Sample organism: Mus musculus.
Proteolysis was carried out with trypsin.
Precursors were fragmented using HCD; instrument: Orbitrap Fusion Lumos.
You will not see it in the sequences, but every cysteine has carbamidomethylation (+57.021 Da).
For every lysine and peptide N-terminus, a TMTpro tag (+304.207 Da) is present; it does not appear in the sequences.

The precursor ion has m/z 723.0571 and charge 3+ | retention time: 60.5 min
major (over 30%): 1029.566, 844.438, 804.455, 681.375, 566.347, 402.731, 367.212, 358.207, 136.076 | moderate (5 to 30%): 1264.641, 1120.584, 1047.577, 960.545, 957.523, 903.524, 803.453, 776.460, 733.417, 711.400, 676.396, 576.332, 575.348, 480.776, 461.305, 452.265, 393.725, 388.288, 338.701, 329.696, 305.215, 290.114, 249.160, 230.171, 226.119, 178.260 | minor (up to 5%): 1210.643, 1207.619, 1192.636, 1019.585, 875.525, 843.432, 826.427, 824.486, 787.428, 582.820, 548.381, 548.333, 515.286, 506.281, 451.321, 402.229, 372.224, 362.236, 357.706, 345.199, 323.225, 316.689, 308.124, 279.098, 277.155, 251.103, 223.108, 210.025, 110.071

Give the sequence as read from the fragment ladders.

The precursor ion (m/z 723.0571, charge 3+) has a neutral mass of 2166.149 Da.

Beginning at water plus a proton (19.018), read the y ions from the C-terminus:
y2 566.347: +547.329 = a gap (could be D + K(+304.21), in either order)
y3 681.375: +115.028 = D
y4 844.438: +163.063 = Y
y5 957.523: +113.085 = L/I
y6 1120.584: +163.061 = Y
y7 1207.619: +87.035 = S
y8 1264.641: +57.022 = G
Last y ion to MH+: 902.52 = a stretch that the mass alone does not identify

Beginning at a proton (1.007), read the b ions from the N-terminus:
b1 362.236: +361.229 = G with the terminal +304.21
b2 461.305: +99.069 = V
b3 575.348: +114.043 = N
b4 676.396: +101.048 = T
b5 733.417: +57.021 = G
b6 804.455: +71.038 = A
b7 903.524: +99.069 = V
b8 960.545: +57.021 = G
b9 1047.577: +87.032 = S
b10 1210.643: +163.066 = Y

Combined: GVNTGAVGSYLYD<gap 547.329>. These steps give only the mass of each gap. Any L could be I.

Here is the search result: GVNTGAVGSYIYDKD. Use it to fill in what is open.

The gap of 547.329 is K(tmtpro)D, calculated 547.329.
Total: 2166.145 Da calculated, 2166.149 Da from the precursor.

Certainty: 0.99
Fragment assignments: 566.347 -> y_2, 681.375 -> y_3, 844.438 -> y_4, 957.523 -> y_5, 1120.584 -> y_6, 1207.619 -> y_7, 1264.641 -> y_8, 362.236 -> b_1, 461.305 -> b_2, 575.348 -> b_3, 676.396 -> b_4, 733.417 -> b_5, 804.455 -> b_6, 903.524 -> b_7, 960.545 -> b_8, 1047.577 -> b_9, 1210.643 -> b_10, 548.333 -> y_2-H2O, 826.427 -> y_4-H2O, 787.428 -> b_6-NH3, 1029.566 -> b_9-H2O, 1192.636 -> b_10-H2O, 776.460 -> a_6, 875.525 -> a_7, 1019.585 -> a_9, 223.108 -> int SY-CO, 249.160 -> int YI-CO, 251.103 -> int SY, 277.155 -> int YI, 279.098 -> int YD, 290.114 -> int GSY-H2O, 308.124 -> int GSY, 711.400 -> int YDK, 824.486 -> int IYDK, 136.076 -> immonium Y, 305.215 -> cleaved tag